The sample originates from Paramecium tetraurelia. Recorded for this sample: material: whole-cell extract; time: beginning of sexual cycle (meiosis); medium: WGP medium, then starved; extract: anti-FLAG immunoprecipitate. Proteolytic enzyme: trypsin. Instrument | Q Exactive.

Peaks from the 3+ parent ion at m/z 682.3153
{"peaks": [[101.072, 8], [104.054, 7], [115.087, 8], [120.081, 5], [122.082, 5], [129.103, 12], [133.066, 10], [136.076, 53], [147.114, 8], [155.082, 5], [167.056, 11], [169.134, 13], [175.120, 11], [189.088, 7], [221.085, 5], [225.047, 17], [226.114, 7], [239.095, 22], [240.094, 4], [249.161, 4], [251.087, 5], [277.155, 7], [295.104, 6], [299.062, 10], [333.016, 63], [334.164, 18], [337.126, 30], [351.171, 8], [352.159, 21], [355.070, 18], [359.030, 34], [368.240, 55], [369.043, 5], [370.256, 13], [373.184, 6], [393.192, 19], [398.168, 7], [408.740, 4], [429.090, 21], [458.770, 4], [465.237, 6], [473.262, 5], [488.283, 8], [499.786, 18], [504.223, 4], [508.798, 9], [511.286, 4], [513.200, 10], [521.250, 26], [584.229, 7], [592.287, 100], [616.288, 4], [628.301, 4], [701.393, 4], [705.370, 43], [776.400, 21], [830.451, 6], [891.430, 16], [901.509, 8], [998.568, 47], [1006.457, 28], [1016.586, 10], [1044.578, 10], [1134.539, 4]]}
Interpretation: TSYLYEGPQDDAIAQSMR
Chance of being right: 99%
Lower-ranked matches: none
Modified residues: none
Molecular formula: C87H133N23O32S
Calculated monoisotopic mass: 2043.9208 Da
Error: +1.6 ppm
Matched intensity: 38%
Backbone bonds with an ion: 13 of 17
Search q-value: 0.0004
Order not shown by the fragments: T1-S2, Y3-L4, E6-G7, S16-M17
Peak assignments: [(175.12, "y1"), (393.19, "y3"), (521.25, "y4"), (592.29, "y5"), (705.37, "y6"), (776.40, "y7"), (891.43, "y8"), (1006.46, "y9"), (1134.54, "y10"), (616.29, "y11^2"), (189.09, "b2"), (465.24, "b4"), (628.30, "b5"), (504.22, "y4-17"), (398.17, "int(GPQD)"), (101.07, "immonium Q"), (104.05, "immonium M"), (136.08, "immonium Y")]
Further peaks fit a co-eluting peptide: RTDKFVTPVPSLNVINGGK (3+, m/z 681.38): y1 147.11, b3 373.18, y5 488.28, y7 701.39, y9 901.51, y10 998.57, b9 1044.58